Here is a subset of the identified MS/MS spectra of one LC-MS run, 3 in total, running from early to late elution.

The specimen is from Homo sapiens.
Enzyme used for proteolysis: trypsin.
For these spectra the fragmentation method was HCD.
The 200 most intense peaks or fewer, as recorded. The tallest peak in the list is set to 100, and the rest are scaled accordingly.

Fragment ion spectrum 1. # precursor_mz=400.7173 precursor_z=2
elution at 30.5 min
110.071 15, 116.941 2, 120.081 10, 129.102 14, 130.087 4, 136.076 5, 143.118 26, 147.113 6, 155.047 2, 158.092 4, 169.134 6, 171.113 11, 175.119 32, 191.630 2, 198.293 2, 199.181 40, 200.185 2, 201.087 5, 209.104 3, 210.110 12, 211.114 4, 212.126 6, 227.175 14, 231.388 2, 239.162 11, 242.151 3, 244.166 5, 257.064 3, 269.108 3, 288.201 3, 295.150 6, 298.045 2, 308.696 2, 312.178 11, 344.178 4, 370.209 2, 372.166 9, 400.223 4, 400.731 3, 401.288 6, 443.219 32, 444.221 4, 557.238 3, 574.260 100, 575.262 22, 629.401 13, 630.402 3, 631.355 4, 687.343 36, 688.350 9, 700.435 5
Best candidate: LLMMHR
Probability correct: 99%
Fragment assignments:
| m/z | ion |
|---|---|
| 175.119 | y1 |
| 312.178 | y2 |
| 443.219 | y3 |
| 574.260 | y4 |
| 687.343 | y5 |
| 344.178 | y5(2+) |
| 227.175 | b2 |
| 158.092 | y1-17 |
| 295.150 | y2-17 |
| 557.238 | y4-17 |
| 199.181 | a2 |
| 269.108 | internal-MH |
| 110.071 | Imm-H |
| 200.185 | a2+i |
| 444.221 | y3+i |
| 575.262 | y4+i |
| 688.350 | y5+i |

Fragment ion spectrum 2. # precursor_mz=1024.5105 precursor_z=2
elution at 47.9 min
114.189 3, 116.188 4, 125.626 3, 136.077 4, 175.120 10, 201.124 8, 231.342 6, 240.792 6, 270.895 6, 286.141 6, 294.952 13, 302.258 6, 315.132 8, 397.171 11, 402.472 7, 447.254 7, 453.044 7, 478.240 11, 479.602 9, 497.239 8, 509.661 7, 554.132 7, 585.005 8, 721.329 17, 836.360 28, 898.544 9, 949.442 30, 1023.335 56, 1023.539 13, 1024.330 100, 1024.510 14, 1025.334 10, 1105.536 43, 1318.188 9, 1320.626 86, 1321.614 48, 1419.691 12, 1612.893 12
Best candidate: LSLQDAVSQGVIDQDMATR at M+1
Probability correct: 90%
Fragment assignments:
| m/z | ion |
|---|---|
| 175.120 | y1 |
| 478.240 | y4 |
| 721.329 | y6 |
| 836.360 | y7 |
| 949.442 | y8 |
| 1105.536 | y10 |
| 1320.626 | y12 |
| 1419.691 | y13 |
| 201.124 | b2 |
| 286.141 | internal-DAV |
| 315.132 | internal-QDA |

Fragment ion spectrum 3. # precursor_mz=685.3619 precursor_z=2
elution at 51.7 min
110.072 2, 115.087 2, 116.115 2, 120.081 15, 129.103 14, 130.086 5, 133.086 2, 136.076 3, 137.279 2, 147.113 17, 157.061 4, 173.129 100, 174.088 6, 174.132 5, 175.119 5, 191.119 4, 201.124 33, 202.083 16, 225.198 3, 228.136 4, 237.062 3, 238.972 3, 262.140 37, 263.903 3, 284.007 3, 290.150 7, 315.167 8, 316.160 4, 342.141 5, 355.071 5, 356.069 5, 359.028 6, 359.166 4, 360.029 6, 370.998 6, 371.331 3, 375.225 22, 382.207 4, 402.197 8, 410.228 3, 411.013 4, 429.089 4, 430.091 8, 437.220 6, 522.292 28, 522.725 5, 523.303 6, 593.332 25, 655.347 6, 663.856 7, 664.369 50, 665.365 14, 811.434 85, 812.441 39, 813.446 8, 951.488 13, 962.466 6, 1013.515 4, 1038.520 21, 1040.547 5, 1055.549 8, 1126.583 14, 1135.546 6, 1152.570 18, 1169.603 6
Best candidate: SLNSR(+0.98)FAAFIDK
Probability correct: 99%
Fragment assignments:
| m/z | ion |
|---|---|
| 147.113 | y1 |
| 262.140 | y2 |
| 375.225 | y3 |
| 522.292 | y4 |
| 593.332 | y5 |
| 664.369 | y6 |
| 811.434 | y7 |
| 1055.549 | y9 |
| 1169.603 | y10 |
| 201.124 | b2 |
| 315.167 | b3 |
| 402.197 | b4 |
| 129.103 | y1-18 |
| 130.086 | y1-17 |
| 951.488 | y8-17 |
| 1038.520 | y9-17 |
| 1152.570 | y10-17 |
| 173.129 | a2 |
| 174.088 | internal-NS-28 |
| 202.083 | internal-NS |
| 228.136 | internal-LN |
| 290.150 | internal-FAA |
| 359.166 | internal-NSR(+0.98) |
| 437.220 | internal-FAAF |
| 120.081 | Imm-F |
| 174.132 | a2+i |
| 812.441 | y7+i |
| 813.446 | y7+2i |